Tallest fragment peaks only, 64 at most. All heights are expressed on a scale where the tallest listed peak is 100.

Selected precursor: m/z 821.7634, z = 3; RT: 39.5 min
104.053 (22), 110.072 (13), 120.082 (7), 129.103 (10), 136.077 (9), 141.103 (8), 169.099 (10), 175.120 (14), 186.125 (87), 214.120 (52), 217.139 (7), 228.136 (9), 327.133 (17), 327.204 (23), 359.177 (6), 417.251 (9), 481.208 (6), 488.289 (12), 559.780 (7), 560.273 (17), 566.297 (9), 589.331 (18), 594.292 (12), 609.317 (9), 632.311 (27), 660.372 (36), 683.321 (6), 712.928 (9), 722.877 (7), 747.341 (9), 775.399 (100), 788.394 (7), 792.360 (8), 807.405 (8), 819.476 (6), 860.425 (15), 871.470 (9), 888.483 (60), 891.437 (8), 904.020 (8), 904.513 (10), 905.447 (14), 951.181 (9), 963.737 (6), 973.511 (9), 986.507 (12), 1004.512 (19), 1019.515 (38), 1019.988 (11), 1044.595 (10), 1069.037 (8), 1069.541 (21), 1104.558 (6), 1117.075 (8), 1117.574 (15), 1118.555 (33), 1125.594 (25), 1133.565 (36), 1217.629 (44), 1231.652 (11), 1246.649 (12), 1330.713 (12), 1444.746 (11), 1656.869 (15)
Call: NVIVDEHPDVVINMIDATALER (99%)
Modifications: none; Elemental formula: C106H175N29O36S; Calculated monoisotopic mass: 2462.2475 Da; Precursor error: +8.5 ppm; Bonds covered: 14 of 21; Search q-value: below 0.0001; Observed mass: 2462.268 Da
Fragment matches:
y1 +R	175.120
y3 +LE	417.251
y4 +A	488.289
y5 +T	589.331
y6 +A	660.372
y7 +D	775.399
y8 +I	888.483
y9 +M	1019.515
y10 +N	1133.565
y11 +I	1246.649
y15	1656.869
y19(2+)	1069.037
y20(2+) +I	1125.594
b2 +NV	214.120
b3 +I	327.204
b7	807.405
b10 +PDV	1118.555
b10(2+)	559.780
b11 +V	1217.629
b11(2+)	609.317
b12 +I	1330.713
b13 +N	1444.746
b13(2+)	722.877
b14(2+) +M	788.394
y8-NH3	871.470
y20-NH3(2+)	1117.075
a2	186.125
int. IN	228.136
int. INM	359.177
int. VDEH	481.208
immonium M	104.053
immonium H	110.072
y20-NH3(2+) M+1	1117.574

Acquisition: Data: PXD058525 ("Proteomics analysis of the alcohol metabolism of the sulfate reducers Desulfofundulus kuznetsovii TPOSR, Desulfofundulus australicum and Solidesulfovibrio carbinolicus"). Sample details: material: cells; genotype: wild type; treatment: electron donor: ethanol; dose: 20 mM; medium: sulfate basal medium with cobalt and vitamin B12; time: mid-exponential phase. The digest was prepared with trypsin. Setup: Orbitrap Exploris 480, HCD.